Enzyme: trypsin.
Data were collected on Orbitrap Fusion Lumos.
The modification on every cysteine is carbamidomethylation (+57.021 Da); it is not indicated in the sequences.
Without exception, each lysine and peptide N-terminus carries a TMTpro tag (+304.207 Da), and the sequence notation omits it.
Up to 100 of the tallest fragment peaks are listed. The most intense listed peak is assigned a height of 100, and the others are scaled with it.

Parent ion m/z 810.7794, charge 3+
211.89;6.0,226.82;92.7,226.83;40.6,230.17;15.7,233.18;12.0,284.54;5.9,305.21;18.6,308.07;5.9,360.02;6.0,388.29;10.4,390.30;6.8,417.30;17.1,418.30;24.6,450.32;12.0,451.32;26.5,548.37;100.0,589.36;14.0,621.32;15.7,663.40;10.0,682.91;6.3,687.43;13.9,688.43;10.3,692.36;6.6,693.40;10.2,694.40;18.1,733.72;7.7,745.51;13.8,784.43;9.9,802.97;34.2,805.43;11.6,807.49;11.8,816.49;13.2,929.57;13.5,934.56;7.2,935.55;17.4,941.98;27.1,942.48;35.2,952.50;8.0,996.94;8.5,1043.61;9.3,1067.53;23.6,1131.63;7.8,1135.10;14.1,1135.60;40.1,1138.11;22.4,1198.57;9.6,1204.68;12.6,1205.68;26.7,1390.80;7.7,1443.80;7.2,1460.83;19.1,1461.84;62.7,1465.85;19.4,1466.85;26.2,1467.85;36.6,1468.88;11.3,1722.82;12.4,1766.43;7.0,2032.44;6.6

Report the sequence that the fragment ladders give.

The precursor is at m/z 810.7794, its charge is 3+, and its neutral mass is 2429.316 Da.

y ladder (C-terminus first), start = water + proton (19.018):
y1 451.32: +432.30 = K(+304.21)
y2 548.37: +97.05 = P
y3 663.40: +115.03 = D
MH+ - last y ion: 1766.92 = unidentified residues

b ions: N-terminus first, starting mass one proton (1.007):
b? 621.32: +620.31 = unidentified residues
b? 692.36: +71.04 = A
b? 805.43: +113.07 = L/I
b? 952.50: +147.07 = F
b? 1067.53: +115.03 = D
b? 1198.57: +131.04 = M

Joining the ladders at b 1198.57 and y 663.40: 569.36 = a gap (could be H + K(+304.21), in either order)

The steps fix [620.31]ALFDM[569.36]DPK, where a mass stands for residues that they leave open. L is written for L/I.

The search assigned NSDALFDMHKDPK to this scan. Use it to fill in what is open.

620.31 = [TMTpro]-NSD (calculated 620.309)
569.36 = HK[TMTpro] (calculated 569.361)
Calculated mass 2429.319 Da; observed 2429.316 Da.

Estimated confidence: 0.99
Peak annotations: y2 548.37 | b11²⁺ 13C 942.48 | b11²⁺ 941.98 | y1 451.32 | b7 1067.53 | y7-H2O 1460.83 | tag ion 305.21 | b3 621.32 | b5 805.43 | y3 663.40 | b8 1198.57 | b6 952.50 | b4 692.36